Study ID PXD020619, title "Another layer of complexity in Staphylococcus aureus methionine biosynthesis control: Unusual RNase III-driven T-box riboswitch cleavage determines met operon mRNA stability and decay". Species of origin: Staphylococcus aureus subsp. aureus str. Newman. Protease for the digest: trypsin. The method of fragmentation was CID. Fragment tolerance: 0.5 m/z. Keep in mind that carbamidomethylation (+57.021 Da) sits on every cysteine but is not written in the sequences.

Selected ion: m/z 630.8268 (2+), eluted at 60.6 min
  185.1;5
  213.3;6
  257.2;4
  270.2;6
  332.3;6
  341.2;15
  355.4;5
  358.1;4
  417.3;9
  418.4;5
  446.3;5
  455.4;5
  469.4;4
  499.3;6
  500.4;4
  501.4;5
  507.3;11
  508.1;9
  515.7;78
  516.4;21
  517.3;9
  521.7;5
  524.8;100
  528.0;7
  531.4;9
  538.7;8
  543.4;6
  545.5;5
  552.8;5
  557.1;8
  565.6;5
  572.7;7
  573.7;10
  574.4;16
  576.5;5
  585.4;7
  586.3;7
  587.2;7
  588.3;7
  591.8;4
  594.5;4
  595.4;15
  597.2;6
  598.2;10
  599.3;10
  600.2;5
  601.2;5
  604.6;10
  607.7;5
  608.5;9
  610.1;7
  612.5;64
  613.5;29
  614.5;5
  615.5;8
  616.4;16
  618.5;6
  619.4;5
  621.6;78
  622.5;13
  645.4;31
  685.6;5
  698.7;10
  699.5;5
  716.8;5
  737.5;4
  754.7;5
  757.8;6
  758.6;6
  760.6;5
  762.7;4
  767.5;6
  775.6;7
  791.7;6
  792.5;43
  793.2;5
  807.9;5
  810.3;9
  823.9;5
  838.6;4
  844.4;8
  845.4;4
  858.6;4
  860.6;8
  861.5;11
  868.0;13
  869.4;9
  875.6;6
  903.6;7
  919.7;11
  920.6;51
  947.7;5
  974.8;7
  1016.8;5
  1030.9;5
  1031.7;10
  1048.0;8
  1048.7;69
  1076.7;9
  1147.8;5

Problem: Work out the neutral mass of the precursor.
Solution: The value is 1259.639 Da, the product of (m/z − 1.00728) and 2.

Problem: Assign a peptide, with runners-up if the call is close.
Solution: IVQQFNNFDK[Label:13C(6)15N(2)]
Conf.: very high, 99%

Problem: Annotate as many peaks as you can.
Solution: y2 = 270.2, y3 = 417.3, y4 = 531.4, y5 = 645.4, y6 = 792.5, y7 = 920.6, y8 = 1048.7, y8²⁺ = 524.8, y9²⁺ = 574.4, b2 = 213.3, b3 = 341.2, b4 = 469.4, b5 = 616.4, p-H2O²⁺ = 621.6

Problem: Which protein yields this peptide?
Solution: 3'-5' exonuclease DinG (dinG, Q99U34), residues 765 to 774.